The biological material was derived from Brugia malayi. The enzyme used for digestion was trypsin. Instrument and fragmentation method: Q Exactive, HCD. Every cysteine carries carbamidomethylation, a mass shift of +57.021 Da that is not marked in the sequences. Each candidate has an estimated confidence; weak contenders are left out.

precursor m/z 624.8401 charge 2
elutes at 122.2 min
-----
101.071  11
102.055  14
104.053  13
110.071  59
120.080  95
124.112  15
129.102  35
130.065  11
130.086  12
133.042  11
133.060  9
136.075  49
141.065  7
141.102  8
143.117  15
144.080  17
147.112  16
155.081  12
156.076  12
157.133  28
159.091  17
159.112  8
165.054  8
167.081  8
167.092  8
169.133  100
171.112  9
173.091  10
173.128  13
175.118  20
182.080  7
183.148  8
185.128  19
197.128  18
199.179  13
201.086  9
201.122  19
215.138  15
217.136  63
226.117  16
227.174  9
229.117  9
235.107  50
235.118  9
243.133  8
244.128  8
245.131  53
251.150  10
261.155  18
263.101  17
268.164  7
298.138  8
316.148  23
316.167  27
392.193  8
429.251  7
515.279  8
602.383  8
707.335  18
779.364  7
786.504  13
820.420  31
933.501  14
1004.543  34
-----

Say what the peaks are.
104.053 = M immonium | 129.102 = y1-H2O | 130.086 = y1-NH3 | 147.112 = y1 | 217.136 = a2 | 244.128 = y2-NH3 | 245.131 = b2 | 261.155 = y2 | 298.138 = int(LSD-H2O) | 316.148 = int(LSD) | 316.167 = b3 | 392.193 = y3 | 429.251 = b4 | 707.335 = y6 | 820.420 = y7 | 933.501 = y8 | 1004.543 = y9

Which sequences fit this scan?
LMAILSDIMNK, probability 0.99